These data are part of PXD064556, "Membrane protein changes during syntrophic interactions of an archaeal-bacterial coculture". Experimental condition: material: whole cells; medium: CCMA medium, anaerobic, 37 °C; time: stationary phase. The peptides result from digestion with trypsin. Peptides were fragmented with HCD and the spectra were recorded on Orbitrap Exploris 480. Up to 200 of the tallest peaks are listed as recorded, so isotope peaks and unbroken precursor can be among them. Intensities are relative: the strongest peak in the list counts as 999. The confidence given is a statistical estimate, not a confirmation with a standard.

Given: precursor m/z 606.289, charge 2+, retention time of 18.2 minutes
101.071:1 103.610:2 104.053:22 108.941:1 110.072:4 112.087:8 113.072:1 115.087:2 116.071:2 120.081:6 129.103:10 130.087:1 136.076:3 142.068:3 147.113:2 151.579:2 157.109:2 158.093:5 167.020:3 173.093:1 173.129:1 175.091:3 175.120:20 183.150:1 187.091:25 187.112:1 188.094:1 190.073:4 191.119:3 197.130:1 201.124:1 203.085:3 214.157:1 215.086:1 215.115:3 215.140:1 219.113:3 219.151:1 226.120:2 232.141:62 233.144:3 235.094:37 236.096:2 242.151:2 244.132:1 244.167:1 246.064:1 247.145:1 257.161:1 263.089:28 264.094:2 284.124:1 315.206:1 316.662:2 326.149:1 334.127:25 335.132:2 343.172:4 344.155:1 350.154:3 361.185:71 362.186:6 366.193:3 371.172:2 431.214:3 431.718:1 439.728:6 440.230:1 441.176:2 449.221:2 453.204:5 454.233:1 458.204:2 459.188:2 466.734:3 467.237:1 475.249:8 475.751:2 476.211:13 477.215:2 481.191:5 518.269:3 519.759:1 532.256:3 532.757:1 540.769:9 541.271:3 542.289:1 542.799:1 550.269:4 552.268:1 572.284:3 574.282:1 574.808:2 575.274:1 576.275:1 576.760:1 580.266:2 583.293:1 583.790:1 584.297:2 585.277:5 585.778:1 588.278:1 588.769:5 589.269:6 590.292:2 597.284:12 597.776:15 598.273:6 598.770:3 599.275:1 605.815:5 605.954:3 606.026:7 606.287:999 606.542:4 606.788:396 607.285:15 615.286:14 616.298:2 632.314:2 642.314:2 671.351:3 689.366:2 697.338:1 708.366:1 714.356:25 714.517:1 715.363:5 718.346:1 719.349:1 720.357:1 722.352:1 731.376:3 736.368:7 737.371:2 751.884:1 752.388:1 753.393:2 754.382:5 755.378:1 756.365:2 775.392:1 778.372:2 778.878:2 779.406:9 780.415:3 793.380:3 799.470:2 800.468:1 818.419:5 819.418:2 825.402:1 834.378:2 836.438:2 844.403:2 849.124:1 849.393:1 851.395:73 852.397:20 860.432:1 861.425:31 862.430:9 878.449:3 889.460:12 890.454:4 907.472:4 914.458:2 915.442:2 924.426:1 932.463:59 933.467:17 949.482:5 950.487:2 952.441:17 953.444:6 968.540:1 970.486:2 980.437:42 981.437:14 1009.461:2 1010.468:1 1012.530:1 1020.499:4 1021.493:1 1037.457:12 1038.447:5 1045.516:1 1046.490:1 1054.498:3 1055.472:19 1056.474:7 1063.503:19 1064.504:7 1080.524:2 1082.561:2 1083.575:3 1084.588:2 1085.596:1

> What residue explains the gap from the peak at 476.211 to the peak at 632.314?
Gap: 156.103 | Match: arginine (R) | Residue mass: 156.101

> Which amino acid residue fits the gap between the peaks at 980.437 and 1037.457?
A gap of 57.020 fits glycine (G), residue mass 57.021.

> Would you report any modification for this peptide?
No, there is none to report.

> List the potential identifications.
MMAFVRDEGR - 0.99

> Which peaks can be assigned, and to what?
imm M = 104.05, imm R-NH3 = 112.09, imm F = 120.08, y1-H2O = 157.11, y1-NH3 = 158.09, MA-CO internal = 175.09, y1 = 175.12, AF-CO internal = 191.12, MA internal = 203.09, y2-NH3 = 215.12, AF internal = 219.11, FV-CO internal = 219.15, y2 = 232.14, y2 isotope = 233.14, a2 = 235.09, a2 isotope = 236.10, FV internal = 247.15, b2 = 263.09, b2 isotope = 264.09, y5++ = 316.66, b3 = 334.13, b3 isotope = 335.13, y3-H2O = 343.17, y3-NH3 = 344.16, MAF internal = 350.15, y3 = 361.19, y3 isotope = 362.19, y6++ = 366.19, y7-NH3++ = 431.21, y7-NH3++ isotope = 431.72, y7++ = 439.73, y7++ isotope = 440.23, MAFV internal = 449.22, a4 = 453.20, y4-H2O = 458.20, y4-NH3 = 459.19, y8-NH3++ = 466.73, y8-NH3++ isotope = 467.24, y8++ = 475.25, y8++ isotope = 475.75, y4 = 476.21, y4 isotope = 477.22, b4 = 481.19, y9-NH3++ = 532.26, y9-NH3++ isotope = 532.76, y9++ = 540.77, y9++ isotope = 541.27, a5 = 552.27, b5 = 580.27, prec-H2O++ = 597.28, prec-NH3++ = 597.78, prec-NH3++ isotope = 598.27, prec-NH3++ 2nd isotope = 598.77, prec-NH3++ 3rd isotope = 599.28, prec++ = 606.29, prec++ isotope = 606.79, prec++ 2nd isotope = 607.29, y5-NH3 = 615.29, y5 = 632.31, a6 = 708.37, y6-NH3 = 714.36, y6-NH3 isotope = 715.36, b6-H2O = 718.35, b6-H2O isotope = 719.35, y6 = 731.38, b6 = 736.37, b6 isotope = 737.37, b7-NH3 = 834.38, b7 = 851.40, b7 isotope = 852.40, y7-H2O = 860.43, y7-NH3 = 861.43, y7-NH3 isotope = 862.43, y7 = 878.45, y8-NH3 = 932.46, y8-NH3 isotope = 933.47, y8 = 949.48, y8 isotope = 950.49, a8 = 952.44, a8 isotope = 953.44, b8 = 980.44, b8 isotope = 981.44, a9 = 1009.46, a9 isotope = 1010.47, b9 = 1037.46, y9-NH3 = 1063.50, y9-NH3 isotope = 1064.50, y9 = 1080.52

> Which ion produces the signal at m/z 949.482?
Peak at m/z 949.482, assigned y8: the last 8 residues (AFVRDEGR), charge 1+.

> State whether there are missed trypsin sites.
The enzyme failed to cut after R6, giving a count of 1.